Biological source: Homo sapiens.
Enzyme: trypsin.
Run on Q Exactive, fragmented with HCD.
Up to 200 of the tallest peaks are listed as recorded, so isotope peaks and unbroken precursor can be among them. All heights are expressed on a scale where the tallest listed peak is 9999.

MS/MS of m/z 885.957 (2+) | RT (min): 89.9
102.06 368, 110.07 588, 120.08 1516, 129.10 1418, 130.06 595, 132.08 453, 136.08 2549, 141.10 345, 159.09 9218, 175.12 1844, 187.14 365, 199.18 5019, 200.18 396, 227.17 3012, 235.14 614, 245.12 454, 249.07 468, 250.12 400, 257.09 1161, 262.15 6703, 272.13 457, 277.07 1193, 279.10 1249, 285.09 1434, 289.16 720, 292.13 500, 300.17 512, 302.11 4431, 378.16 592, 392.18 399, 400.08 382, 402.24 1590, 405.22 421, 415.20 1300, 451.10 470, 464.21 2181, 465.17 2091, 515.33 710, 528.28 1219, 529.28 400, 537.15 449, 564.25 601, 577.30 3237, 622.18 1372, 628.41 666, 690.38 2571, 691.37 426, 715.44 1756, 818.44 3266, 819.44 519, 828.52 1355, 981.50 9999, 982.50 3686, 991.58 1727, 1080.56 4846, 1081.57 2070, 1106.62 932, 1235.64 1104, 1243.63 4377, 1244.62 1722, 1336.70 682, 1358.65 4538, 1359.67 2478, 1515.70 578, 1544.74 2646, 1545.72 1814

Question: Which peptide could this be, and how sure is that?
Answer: LLWDYVYQLLSDSR (confident)

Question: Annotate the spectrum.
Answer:
981.50 → y_8
159.09 → imm(W)
262.15 → y_2
199.18 → a_2
1080.56 → y_9
1358.65 → y_11
302.11 → internal WD
1243.63 → y_10
982.50 → y_8 M+1
818.44 → y_7
577.30 → y_5
227.17 → b_2
1544.74 → y_12
690.38 → y_6
136.08 → imm(Y)
1359.67 → y_11 M+1
464.21 → y_4
465.17 → internal WDY
1081.57 → y_9 M+1
175.12 → y_1
1244.62 → y_10 M+1
415.20 → internal LWD
279.10 → internal DY
528.28 → b_4
564.25 → internal WDYV
378.16 → internal DYV
819.44 → y_7 M+1
300.17 → internal LW
292.13 → internal YQ
245.12 → y_2-NH3
529.28 → b_4 M+1
200.18 → a_2 M+1

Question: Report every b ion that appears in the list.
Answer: b2 and b4.